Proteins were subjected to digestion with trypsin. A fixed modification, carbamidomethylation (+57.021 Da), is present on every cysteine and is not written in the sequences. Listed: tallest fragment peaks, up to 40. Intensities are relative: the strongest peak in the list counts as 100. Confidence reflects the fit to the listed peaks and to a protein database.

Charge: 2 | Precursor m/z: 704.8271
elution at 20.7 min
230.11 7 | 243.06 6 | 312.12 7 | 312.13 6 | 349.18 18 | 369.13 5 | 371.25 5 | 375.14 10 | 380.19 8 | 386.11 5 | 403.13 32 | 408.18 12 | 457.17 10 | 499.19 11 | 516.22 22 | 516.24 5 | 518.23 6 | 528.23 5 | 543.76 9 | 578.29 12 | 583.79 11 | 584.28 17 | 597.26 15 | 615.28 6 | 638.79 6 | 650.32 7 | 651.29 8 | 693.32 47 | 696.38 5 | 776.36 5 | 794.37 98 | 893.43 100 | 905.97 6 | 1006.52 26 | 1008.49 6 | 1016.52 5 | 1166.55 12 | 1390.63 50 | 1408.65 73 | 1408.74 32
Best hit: NGACIVTDTQMAK - very high, 99%
Modified residues: only the fixed ones | Chemical formula: C56H97N17O21S2 | Intensity explained: 66% | Residues whose order the peaks leave open: N1-A3, T9-Q10, M11-K13
Peak assignments:
230.11 7 (?) | 243.06 6 (?) | 312.12 7 (?) | 312.13 6 (?) | 349.18 18 (y3) | 369.13 5 (?) | 371.25 5 (?) | 375.14 10 (a4) | 380.19 8 (?) | 386.11 5 (b4-NH3) | 403.13 32 (b4) | 408.18 12 (?) | 457.17 10 (?) | 499.19 11 (b5-NH3) | 516.22 22 (b5) | 516.24 5 (?) | 518.23 6 (?) | 528.23 5 (?) | 543.76 9 (?) | 578.29 12 (y5) | 583.79 11 (?) | 584.28 17 (?) | 597.26 15 (?) | 615.28 6 (b6) | 638.79 6 (y12-H2O(2+)) | 650.32 7 (?) | 651.29 8 (?) | 693.32 47 (y6) | 696.38 5 (?) | 776.36 5 (y7-H2O) | 794.37 98 (y7) | 893.43 100 (y8) | 905.97 6 (?) | 1006.52 26 (y9) | 1008.49 6 (?) | 1016.52 5 (?) | 1166.55 12 (y10) | 1390.63 50 (?) | 1408.65 73 (precursor) | 1408.74 32 (?)